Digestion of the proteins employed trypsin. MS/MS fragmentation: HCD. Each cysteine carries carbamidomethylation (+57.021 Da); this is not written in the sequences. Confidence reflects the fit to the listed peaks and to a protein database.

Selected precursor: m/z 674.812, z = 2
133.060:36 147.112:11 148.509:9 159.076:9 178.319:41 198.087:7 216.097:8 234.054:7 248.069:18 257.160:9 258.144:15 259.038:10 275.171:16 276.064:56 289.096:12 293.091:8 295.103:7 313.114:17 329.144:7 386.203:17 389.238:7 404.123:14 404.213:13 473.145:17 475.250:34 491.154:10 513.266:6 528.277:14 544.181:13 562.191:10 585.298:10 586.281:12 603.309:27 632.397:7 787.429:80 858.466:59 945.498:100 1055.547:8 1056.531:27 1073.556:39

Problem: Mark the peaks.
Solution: 147.11 is y1 +K | 275.17 is y2 +Q | 404.21 is y3 +E | 475.25 is y4 +A | 603.31 is y5 +Q | 787.43 is y7 +LA | 858.47 is y8 +A | 945.50 is y9 +S | 1073.56 is y10 +Q | 276.06 is b2 +DC | 404.12 is b3 +Q | 491.15 is b4 +S | 562.19 is b5 +A | 257.16 is y2-H2O | 258.14 is y2-NH3 | 386.20 is y3-H2O | 585.30 is y5-H2O | 586.28 is y5-NH3 | 1055.55 is y10-H2O | 1056.53 is y10-NH3 | 528.28 is y10-H2O++ | 473.15 is b4-H2O | 544.18 is b5-H2O | 248.07 is a2 | 159.08 is internal-SA | 198.09 is internal-QS-H2O | 216.10 is internal-QS | 289.10 is internal-CQ | 329.14 is internal-QAE

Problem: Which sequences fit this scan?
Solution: DCQSALAQAEQK (confidence 99%)

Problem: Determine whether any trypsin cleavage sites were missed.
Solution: It has none.

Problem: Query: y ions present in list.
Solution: y1, y2, y3, y4, y5, y7, y8, y9 and y10.

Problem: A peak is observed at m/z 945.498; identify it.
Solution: The peak at m/z 945.498 is y9: the last 9 residues (SALAQAEQK), charge 1+.